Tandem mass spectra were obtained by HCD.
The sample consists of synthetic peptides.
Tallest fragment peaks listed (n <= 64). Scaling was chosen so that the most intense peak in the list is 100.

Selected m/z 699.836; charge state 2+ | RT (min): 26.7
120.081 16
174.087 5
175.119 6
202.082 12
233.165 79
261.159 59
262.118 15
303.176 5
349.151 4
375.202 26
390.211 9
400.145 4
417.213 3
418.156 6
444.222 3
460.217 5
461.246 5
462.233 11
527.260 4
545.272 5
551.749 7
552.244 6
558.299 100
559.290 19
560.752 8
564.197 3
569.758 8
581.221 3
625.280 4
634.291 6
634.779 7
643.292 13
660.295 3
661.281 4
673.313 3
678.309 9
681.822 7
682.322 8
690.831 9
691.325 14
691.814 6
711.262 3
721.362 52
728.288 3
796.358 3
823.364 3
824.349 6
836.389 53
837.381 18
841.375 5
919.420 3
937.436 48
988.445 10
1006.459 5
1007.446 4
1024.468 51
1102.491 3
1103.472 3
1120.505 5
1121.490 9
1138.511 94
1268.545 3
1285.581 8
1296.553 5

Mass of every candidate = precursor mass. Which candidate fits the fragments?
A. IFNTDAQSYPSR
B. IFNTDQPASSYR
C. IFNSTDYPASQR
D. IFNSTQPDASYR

The peptide is IFNSTDYPASQR (C).

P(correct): 99%
Peak identities:
175.119 → y1 +R
303.176 → y2 +Q
390.211 → y3 +S
461.246 → y4 +A
558.299 → y5 +P
721.362 → y6 +Y
836.389 → y7 +D
937.436 → y8 +T
1024.468 → y9 +S
1138.511 → y10 +N
569.758 → y10++
1285.581 → y11 +F
643.292 → y11++
261.159 → b2 +IF
375.202 → b3 +N
462.233 → b4 +S
678.309 → b6 +TD
841.375 → b7 +Y
919.420 → y8-H2O
460.217 → y8-H2O++
1006.459 → y9-H2O
1007.446 → y9-NH3
1120.505 → y10-H2O
1121.490 → y10-NH3
560.752 → y10-H2O++
1268.545 → y11-NH3
634.291 → y11-H2O++
634.779 → y11-NH3++
444.222 → b4-H2O
545.272 → b5-H2O
660.295 → b6-H2O
661.281 → b6-NH3
823.364 → b7-H2O
824.349 → b7-NH3
233.165 → a2
690.831 → p-H2O++
691.325 → p-NH3++
174.087 → int NS-CO
202.082 → int NS
262.118 → int FN
349.151 → int FNS
418.156 → int NSTD
120.081 → immonium F